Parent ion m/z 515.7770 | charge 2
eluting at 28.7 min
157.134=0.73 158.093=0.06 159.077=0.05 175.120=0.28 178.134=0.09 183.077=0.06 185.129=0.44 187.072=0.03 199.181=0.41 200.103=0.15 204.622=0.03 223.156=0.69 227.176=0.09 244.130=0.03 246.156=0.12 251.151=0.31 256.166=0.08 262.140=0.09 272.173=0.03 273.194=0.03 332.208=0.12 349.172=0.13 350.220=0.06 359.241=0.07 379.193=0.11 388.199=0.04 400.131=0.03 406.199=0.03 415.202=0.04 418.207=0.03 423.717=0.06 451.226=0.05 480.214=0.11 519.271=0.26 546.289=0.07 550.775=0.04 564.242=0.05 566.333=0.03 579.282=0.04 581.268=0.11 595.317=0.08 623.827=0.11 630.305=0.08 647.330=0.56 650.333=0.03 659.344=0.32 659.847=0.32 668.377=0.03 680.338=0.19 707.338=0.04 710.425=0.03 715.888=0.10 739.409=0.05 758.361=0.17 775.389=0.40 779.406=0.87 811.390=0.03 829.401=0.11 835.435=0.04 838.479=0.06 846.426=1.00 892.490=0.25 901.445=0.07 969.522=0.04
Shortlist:
- ALAQQC[Carbamidomethyl]LAR (99%)
Molecular formula: C42H75N15O13S
Precursor error: +0.5 ppm
Taxon: Chlamydomonas reinhardtii
Observed mass: 1029.539 Da
Fragment ions:
ion	m/z
a2	157.13
y1-NH3	158.09
y1	175.12
b2	185.13
internal AQ	200.10
y2	246.16
b3	256.17
y3	359.24
y6++	388.20
y7-NH3++	415.20
y7++	423.72
y4	519.27
y5-NH3	630.31
y5	647.33
y6-NH3	758.36
y6	775.39
y7-NH3	829.40
y7	846.43
Probable co-eluting peptide: HIVVYGADR, 2+, precursor 515.28. Ions: b2 251.15, b3 350.22, y4 418.21, y5 581.27, y6 680.34, y7 779.41, y8 892.49

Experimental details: The sample originates from Chlamydomonas reinhardtii. Cleavage enzyme: trypsin. Analysis was carried out on Orbitrap Exploris 480.